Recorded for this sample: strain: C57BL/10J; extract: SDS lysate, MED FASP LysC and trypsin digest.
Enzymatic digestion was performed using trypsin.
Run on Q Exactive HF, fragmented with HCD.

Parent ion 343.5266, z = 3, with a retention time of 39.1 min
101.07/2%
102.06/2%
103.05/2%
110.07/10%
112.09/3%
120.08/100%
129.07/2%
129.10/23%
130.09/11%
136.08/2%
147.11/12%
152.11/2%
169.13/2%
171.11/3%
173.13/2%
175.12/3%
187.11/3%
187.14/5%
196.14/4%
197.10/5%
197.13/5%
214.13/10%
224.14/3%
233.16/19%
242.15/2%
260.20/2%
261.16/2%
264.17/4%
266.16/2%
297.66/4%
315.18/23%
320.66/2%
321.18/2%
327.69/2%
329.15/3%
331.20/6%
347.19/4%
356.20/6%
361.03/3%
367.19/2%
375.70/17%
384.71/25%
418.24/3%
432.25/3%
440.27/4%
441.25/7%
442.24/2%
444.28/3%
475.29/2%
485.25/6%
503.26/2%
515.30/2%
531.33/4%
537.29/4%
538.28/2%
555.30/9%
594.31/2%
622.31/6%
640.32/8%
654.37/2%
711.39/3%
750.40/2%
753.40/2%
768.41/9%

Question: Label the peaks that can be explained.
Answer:
y1 147.11
y3 440.27
y4 555.30
y5 654.37
y5 2+ 327.69
y6 711.39
y6 2+ 356.20
y7 768.41
y7 2+ 384.71
y8 2+ 441.25
b2 261.16
y1-H2O 129.10
y1-NH3 130.09
y2-H2O 266.16
y4-H2O 537.29
y6-H2O 2+ 347.19
y7-H2O 750.40
y7-H2O 2+ 375.70
y8-H2O 2+ 432.25
a2 233.16
LG internal 171.11
Imm-H 110.07
Imm-R-NH3 112.09
Imm-F 120.08

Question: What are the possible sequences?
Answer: FLGGVDRHK
Probability: 0.99

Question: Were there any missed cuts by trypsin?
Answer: Total missed: 1 (after R7).

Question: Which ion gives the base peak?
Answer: m/z 120.08 is assigned as Imm-F, that is, the immonium ion of phenylalanine.

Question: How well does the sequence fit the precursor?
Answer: The computed m/z is 343.5260; the error is therefore +1.6 ppm.

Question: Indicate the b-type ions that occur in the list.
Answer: b2.